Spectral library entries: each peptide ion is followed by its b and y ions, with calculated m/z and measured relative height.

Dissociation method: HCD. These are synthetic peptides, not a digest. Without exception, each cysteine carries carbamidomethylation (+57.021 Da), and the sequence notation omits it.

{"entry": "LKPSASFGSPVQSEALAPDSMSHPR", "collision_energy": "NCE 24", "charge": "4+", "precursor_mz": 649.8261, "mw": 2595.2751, "peak_list": {"175.119": [4, "y1"],"242.186": [33, "b2"],"272.172": [19, "y2"],"357.671": [6, "y6 2+"],"409.231": [7, "y3"],"438.235": [7, "b9 2+"],"463.711": [93, "y8 2+"],"466.554": [4, "y13 3+"],"486.761": [13, "b10 2+"],"496.263": [10, "y4"],"499.230": [58, "y9 2+"],"509.240": [12, "y14 3+"],"536.295": [7, "b11 2+"],"555.772": [35, "y10 2+"],"574.614": [80, "y16 3+"],"584.340": [6, "b6"],"591.290": [61, "y11 2+"],"600.325": [16, "b12 2+"],"603.625": [4, "y17 3+"],"627.303": [4, "y5"],"643.841": [7, "b13 2+"],"655.812": [29, "y12 2+"],"699.328": [100, "y13 2+"],"708.362": [9, "b14 2+"],"714.335": [13, "y6"],"731.409": [4, "b7"],"743.880": [10, "b15 2+"],"763.357": [87, "y14 2+"],"785.706": [23, "y23 3+"],"788.430": [10, "b8"],"812.891": [13, "y15 2+"],"828.404": [1, "y24 3+"],"829.362": [4, "y7"],"835.941": [1, "b17 2+"],"861.417": [29, "y16 2+"],"875.462": [58, "b9"],"904.933": [6, "y17 2+"],"926.415": [84, "y8"],"933.444": [7, "y18 2+"],"997.452": [25, "y9"],"1051.017": [1, "b21 2+"],"1071.583": [29, "b11"],"1110.536": [6, "y10"],"1181.573": [4, "y11"],"1199.642": [6, "b12"]}}

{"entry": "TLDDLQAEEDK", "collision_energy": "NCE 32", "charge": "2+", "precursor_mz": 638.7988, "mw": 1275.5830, "peak_list": {"147.113": [13, "y1"],"215.139": [27, "b2"],"262.140": [13, "y2"],"330.166": [11, "b3"],"391.182": [11, "y3"],"520.225": [13, "y4"],"591.262": [31, "y5"],"719.321": [13, "y6"],"832.405": [20, "y7"],"947.432": [16, "y8"],"1062.459": [100, "y9"]}}

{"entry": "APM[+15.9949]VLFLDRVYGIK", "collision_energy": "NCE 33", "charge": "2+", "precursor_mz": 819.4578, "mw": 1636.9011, "peak_list": {"147.113": [43, "y1"],"169.097": [21, "b2"],"260.197": [13, "y2"],"316.133": [15, "b3"],"317.218": [24, "y3"],"415.201": [38, "b4"],"480.282": [21, "y4"],"528.285": [19, "b5"],"661.895": [7, "y11 2+"],"675.353": [8, "b6"],"689.863": [6, "b12 2+"],"735.451": [39, "y6"],"783.939": [27, "y13 2+"],"850.478": [22, "y7"],"963.562": [39, "y8"],"1059.566": [5, "b9"],"1110.631": [100, "y9"],"1158.634": [7, "b10"],"1223.715": [84, "y10"],"1322.783": [37, "y11"],"1378.719": [12, "b12"],"1469.818": [10, "y12"],"1491.803": [10, "b13"]}}

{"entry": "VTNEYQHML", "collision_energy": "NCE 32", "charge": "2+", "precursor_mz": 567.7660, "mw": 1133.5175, "peak_list": {"132.102": [29, "y1"],"201.123": [45, "b2"],"263.142": [13, "y2"],"400.201": [100, "y3"],"444.209": [14, "b4"],"528.260": [20, "y4"],"691.323": [39, "y5"],"820.366": [29, "y6"],"934.409": [70, "y7"],"1035.456": [40, "y8"]}}